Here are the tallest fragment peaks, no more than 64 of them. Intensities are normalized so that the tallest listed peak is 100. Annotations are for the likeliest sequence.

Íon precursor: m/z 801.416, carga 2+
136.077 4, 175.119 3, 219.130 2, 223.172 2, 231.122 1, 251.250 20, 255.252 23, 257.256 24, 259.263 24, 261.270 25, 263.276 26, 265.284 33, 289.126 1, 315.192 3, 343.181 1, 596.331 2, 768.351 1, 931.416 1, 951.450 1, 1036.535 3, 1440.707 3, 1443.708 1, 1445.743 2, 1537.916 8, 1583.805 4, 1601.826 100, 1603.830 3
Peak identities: 175.119 [y1 +R] | 768.351 [b4] | 931.416 [b5 +Y] | 1601.826 [prec] | 136.077 [Y immonium]
Sequence: [TMTpro]-SDC[Carbamidomethyl]TYIVLNGR
Conf.: 90%
Could also be: none
PTMs: a TMTpro tag on the N-terminus and carbamidomethylation on C3 | Formula: C62[13C]7H113N17[15N]2O22S | Calculated monoisotopic mass: 1600.8204 Da | Cleavages seen: 3 of 10 | Precursor neutral mass: 1600.817 Da

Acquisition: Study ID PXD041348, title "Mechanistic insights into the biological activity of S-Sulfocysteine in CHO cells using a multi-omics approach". Sample species: Cricetulus griseus. Sample details: run type: fraction series; strain: CHO-K1 GS; material: cells; extract: tryptic peptides, high pH reversed-phase fraction; fraction: fraction 2. The sample was digested using trypsin. Mass spectrometer used: timsTOF Pro.